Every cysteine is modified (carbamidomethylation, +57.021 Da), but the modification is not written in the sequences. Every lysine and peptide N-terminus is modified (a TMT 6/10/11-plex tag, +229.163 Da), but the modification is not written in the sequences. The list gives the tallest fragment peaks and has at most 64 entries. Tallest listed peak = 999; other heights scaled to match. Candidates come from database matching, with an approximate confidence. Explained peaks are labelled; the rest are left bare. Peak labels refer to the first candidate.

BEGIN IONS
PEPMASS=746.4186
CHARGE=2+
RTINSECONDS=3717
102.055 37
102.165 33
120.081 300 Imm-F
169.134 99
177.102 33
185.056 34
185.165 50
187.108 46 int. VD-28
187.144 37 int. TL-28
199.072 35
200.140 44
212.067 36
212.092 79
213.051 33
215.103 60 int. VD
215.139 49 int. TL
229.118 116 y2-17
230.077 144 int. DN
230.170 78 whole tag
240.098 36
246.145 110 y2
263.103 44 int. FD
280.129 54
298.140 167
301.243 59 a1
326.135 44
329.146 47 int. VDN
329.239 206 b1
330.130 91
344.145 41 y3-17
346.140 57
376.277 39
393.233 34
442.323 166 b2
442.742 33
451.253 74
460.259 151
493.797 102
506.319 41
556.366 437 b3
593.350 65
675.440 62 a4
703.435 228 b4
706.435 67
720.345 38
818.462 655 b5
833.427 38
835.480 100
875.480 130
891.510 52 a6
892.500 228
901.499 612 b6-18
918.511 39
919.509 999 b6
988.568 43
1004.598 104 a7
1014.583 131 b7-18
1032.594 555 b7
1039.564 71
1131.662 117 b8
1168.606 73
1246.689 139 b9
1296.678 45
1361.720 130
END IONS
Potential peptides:
1. VLNFDTLVDNI, probability 0.99
Molecular formula: C65[13C]4H111N14[15N]O21; Theoretical neutral mass: 1490.8183 Da; Precursor mass error: +2.9 ppm; Backbone bonds with an ion: 9 of 10; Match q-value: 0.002; Protein: Serum paraoxonase/arylesterase 1 (Pon1, P52430); Observed mass: 1490.823 Da; Cleavage: one end was not made by the enzyme

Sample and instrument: The sample analysed here came from Mus musculus. Experimental condition: strain: NOD; fraction: HiRIEF fraction 02. Proteins were subjected to digestion with trypsin. Fragmentation: HCD; instrument: Q Exactive HF.